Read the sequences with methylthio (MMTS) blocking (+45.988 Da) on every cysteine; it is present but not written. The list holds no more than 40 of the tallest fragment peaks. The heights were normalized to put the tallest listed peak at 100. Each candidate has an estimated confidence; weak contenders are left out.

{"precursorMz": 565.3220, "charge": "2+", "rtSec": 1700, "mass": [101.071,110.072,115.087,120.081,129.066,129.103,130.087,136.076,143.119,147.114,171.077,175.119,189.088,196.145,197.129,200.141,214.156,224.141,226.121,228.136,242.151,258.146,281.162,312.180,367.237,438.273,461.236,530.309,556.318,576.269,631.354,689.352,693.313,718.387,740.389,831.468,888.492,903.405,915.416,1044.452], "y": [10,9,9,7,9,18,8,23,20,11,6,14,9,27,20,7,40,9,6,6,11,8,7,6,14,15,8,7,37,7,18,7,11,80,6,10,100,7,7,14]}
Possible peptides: {"QIGISTQNIR": "near certain, 99%"}
Modifications: none
Formula: C47H84N16O16
Theoretical neutral mass: 1128.6251 Da
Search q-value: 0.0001
Protein match: Phosphatidylinositol 4-kinase STT4 (STT4, P37297)
Protein's organism: Saccharomyces cerevisiae
Order taken from the database: Q1-I2, Q7-I9
Peak annotations: 175.119 [y1] | 530.309 [y4] | 631.354 [y5] | 718.387 [y6] | 831.468 [y7] | 888.492 [y8] | 242.151 [b2] | 224.141 [b2-H2O] | 281.162 [b3-H2O] | 101.071 [a1] | 214.156 [a2] | 556.318 [precursor-H2O²⁺] | 171.077 [int. ST-H2O] | 189.088 [int. ST] | 200.141 [int. NI-CO] | 228.136 [int. NI] | 258.146 [int. GIS]

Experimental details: Sample from Saccharomyces cerevisiae. The sample: material: mitochondria; method: Orbitrap Exploris 480, DDA positive mode. Digest: trypsin.